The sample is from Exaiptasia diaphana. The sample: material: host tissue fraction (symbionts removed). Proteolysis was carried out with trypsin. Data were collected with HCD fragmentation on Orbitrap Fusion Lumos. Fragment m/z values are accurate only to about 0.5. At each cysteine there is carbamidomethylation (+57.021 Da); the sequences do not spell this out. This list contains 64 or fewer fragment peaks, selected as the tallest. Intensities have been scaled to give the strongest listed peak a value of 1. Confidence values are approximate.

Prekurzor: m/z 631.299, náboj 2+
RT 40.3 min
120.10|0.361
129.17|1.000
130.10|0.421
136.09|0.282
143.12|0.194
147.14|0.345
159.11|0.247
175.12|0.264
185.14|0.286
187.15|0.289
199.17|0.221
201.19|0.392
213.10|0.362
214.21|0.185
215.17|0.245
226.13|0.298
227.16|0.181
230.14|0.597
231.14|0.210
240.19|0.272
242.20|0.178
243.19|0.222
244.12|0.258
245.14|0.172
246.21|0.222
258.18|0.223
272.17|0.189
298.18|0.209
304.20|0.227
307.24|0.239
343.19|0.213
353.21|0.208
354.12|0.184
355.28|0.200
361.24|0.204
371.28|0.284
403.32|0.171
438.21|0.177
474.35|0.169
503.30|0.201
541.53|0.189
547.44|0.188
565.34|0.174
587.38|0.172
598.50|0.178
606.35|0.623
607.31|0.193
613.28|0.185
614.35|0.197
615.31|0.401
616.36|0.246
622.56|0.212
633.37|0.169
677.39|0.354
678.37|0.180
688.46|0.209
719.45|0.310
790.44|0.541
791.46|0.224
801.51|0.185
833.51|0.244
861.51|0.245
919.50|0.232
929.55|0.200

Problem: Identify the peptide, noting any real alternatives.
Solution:
#1 DNLELAPAMCK	near certain

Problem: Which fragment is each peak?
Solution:
129.17 y1-H2O+
147.14 y1+
213.10 b2-NH3+
230.14 b2+
307.24 y2+
343.19 b3+
438.21 y3+
606.35 y5+
607.31 y5+ isotope
622.56 precursor-H2O++
677.39 y6+
678.37 y6+ isotope
790.44 y7+
791.46 y7+ isotope
919.50 y8+

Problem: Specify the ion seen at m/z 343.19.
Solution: The ion b3+ accounts for m/z 343.19: the first 3 residues (DNL), charge 1+.